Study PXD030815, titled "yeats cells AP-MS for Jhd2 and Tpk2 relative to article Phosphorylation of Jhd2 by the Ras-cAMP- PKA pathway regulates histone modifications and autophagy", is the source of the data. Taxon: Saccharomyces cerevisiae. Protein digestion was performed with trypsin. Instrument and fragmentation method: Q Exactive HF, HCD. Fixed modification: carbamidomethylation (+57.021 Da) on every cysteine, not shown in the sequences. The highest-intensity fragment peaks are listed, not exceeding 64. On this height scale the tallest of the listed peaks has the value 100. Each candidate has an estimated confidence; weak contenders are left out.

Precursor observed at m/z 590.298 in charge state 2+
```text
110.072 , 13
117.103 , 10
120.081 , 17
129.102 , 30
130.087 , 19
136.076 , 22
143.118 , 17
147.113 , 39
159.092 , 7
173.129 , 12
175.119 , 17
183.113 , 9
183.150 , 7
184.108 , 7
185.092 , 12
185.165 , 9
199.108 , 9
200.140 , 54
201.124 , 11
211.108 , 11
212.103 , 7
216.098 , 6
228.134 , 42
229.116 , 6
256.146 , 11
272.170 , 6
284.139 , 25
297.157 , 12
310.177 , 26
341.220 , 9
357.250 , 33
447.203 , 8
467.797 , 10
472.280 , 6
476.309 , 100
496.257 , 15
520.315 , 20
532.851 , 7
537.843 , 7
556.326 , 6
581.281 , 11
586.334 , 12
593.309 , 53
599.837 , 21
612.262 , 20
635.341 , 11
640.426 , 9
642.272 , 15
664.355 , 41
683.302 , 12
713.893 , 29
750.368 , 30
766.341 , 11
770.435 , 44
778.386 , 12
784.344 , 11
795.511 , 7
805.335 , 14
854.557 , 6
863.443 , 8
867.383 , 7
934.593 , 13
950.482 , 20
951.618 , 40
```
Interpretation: QTSLDDYPIK
P(correct): 99%
Modifications: none
Theoretical neutral mass: 1178.5819 Da
Intensity explained: 23%
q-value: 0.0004
Organism: Saccharomyces cerevisiae
Measured neutral mass: 1178.581 Da
Peptide ends: one end was not made by the enzyme
Ions assigned: 129.102 = y1-H2O, 130.087 = y1-NH3, 136.076 = imm Y, 147.113 = y1, 212.103 = b2-H2O, 357.250 = y3, 520.315 = y4, 635.341 = y5, 642.272 = b6-H2O, 750.368 = y6, 805.335 = b7-H2O, 950.482 = y8